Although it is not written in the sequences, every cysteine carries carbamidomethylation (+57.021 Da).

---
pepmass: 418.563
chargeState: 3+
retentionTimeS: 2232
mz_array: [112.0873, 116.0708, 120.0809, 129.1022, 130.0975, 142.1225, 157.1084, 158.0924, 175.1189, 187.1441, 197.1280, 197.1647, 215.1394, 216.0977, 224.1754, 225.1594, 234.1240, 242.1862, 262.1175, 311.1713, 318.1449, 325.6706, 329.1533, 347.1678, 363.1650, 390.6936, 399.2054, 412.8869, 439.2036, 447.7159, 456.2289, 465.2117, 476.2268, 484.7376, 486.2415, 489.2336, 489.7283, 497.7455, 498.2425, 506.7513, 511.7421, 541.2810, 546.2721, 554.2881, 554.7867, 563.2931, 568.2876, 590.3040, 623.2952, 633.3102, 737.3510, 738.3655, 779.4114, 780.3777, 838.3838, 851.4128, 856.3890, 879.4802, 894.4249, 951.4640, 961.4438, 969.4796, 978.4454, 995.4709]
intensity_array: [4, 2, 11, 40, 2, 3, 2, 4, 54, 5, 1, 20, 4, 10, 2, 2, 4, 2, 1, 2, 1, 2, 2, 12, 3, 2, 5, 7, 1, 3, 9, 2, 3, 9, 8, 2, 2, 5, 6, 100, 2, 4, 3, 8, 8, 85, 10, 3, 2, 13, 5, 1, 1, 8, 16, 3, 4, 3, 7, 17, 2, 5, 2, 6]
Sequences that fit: {"KITNFFRGDR": "99%"}
Mods: none
Formula: C56H88N18O15
Share of listed intensity explained: 71%
Protein match: Caspase-3 (CASP3, P42574)
Taxon: Homo sapiens
Marked peaks: y1 = 175.12, y3 = 347.17, y5^2+ = 325.67, y6^2+ = 399.21, y7^2+ = 456.23, y8^2+ = 506.75, y9^2+ = 563.29, b2 = 242.19, y1-H2O = 157.11, y1-NH3 = 158.09, y3-H2O = 329.15, y4-NH3 = 486.24, y5-NH3 = 633.31, y6-NH3 = 780.38, y6-NH3^2+ = 390.69, y7-NH3 = 894.42, y7-NH3^2+ = 447.72, y8-NH3 = 995.47, y8-H2O^2+ = 497.75, y8-NH3^2+ = 498.24, y9-H2O^2+ = 554.29, b2-H2O = 224.18, b2-NH3 = 225.16, p-NH3^3+ = 412.89, int IT-CO = 187.14, int IT-H2O = 197.13, int IT = 215.14, int TN = 216.10, int NF-CO = 234.12, int NF = 262.12, int TNF = 363.17, int FRGD = 476.23, immonium R-NH3 = 112.09, immonium F = 120.08, y9-H2O^2+ M+1 = 554.79

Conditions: Sample source (organism): Homo sapiens. Digestion protease: trypsin. These are HCD spectra.